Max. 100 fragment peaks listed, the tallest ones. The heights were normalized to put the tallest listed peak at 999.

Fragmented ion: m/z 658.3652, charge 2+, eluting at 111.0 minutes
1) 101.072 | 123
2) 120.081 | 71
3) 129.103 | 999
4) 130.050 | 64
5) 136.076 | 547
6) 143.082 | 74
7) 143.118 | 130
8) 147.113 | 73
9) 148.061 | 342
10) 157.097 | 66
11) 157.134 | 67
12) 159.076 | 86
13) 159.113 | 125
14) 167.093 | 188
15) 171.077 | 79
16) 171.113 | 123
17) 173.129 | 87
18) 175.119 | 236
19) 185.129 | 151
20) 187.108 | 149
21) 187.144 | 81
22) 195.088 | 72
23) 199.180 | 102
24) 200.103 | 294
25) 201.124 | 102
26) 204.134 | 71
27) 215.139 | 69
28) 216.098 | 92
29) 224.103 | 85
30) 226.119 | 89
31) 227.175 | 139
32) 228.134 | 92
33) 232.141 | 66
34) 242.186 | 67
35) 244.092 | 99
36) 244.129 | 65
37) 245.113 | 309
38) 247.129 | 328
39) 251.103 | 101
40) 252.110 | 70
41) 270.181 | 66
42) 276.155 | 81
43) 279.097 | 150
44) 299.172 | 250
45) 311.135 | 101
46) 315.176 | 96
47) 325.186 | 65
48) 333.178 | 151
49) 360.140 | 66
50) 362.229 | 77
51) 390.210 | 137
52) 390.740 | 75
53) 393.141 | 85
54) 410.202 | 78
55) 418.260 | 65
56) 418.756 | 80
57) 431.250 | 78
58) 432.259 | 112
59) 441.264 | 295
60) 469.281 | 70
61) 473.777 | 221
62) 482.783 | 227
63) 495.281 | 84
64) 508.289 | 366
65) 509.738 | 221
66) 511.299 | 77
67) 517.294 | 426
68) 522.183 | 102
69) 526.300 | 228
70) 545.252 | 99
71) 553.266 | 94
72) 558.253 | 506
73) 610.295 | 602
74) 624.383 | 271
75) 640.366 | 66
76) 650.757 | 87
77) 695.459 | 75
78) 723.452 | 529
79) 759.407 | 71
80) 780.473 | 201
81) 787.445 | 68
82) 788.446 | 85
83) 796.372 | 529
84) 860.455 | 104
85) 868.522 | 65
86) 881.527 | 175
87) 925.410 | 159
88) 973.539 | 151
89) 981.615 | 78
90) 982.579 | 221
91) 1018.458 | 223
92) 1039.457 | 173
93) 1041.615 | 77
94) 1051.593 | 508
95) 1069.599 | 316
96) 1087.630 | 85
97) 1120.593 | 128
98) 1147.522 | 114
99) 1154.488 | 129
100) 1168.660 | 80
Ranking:
- TGRPVLVGTTSVE: 0.99
Modified residues: none | Chemical formula: C56H98N16O20 | Share of listed intensity explained: 26% | Bond coverage: 9 of 12 | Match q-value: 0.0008 | Precursor neutral mass: 1314.716 Da | Cleavage: one end was not made by the enzyme | Order not fixed by the main ion series: T1-G2, P4-V5, T10-S11
Fragment matches:
- 130.050: y1-H2O
- 148.061: y1
- 159.076: b2
- 247.129: y2
- 270.181: internal LVG
- 315.176: b3
- 362.229: b7²⁺
- 390.740: b8²⁺
- 432.259: b9-H2O²⁺
- 441.264: b9²⁺
- 482.783: b10-H2O²⁺
- 511.299: b5
- 526.300: b11-H2O²⁺
- 624.383: b6
- 695.459: a7
- 723.452: b7
- 780.473: b8
- 881.527: b9
- 1051.593: b11-H2O
- 1069.599: b11
- 1168.660: b12

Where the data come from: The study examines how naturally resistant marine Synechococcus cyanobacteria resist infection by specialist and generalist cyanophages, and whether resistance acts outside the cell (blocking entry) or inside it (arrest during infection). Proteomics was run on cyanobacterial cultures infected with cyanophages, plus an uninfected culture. Conditions of this sample: organism: Synechococcus; treatment: cyanophage infection. The peptides come from proteins digested with trypsin. Setup: Q Exactive, HCD.